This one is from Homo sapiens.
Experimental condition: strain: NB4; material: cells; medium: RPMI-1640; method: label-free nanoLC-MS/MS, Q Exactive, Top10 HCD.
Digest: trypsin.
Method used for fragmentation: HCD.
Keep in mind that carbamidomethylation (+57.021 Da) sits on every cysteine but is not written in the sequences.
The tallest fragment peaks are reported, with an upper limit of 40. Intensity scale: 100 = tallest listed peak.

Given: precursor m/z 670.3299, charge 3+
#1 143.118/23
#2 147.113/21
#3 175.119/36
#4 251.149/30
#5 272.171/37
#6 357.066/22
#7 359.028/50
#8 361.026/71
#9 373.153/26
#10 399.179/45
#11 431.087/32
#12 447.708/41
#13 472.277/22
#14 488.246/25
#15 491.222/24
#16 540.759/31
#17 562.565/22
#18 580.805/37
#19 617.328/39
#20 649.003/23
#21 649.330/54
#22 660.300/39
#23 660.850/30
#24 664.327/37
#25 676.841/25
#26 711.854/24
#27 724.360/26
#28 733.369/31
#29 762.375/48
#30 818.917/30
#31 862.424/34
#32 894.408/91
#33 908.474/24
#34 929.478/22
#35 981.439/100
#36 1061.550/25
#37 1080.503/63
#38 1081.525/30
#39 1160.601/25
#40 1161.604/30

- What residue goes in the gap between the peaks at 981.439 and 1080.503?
  The step is 99.064; valine (V) has residue mass 99.068 and matches it.

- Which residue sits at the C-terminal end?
  Arginine (R)

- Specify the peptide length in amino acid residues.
  Number of residues: 19.

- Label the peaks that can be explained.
  y1 = 175.119, y2 = 272.171, b3 = 373.153, y7^2+ = 399.179, y8^2+ = 447.708, y4 = 488.246, y9^2+ = 491.222, y10^2+ = 540.759, y6 = 660.300, precursor-H2O^3+ = 664.327, y14^2+ = 711.854, y15^2+ = 762.375, y16^2+ = 818.917, y8 = 894.408, b9 = 929.478, y9 = 981.439, y10 = 1080.503

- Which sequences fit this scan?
  M(+15.99)PQLTASAIVSPHGDESPR (secure, 99%)

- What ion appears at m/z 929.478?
  m/z 929.478 is b9: the first 9 residues (MPQLTASAI), charge 1+.

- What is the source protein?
  TAF6-like RNA polymerase II p300/CBP-associated factor-associated factor 65 kDa subunit 6L (TAF6L, Q9Y6J9), residues 485 to 503.

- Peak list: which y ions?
  y1, y2, y4, y6, y7, y8, y9, y10, y14, y15 and y16.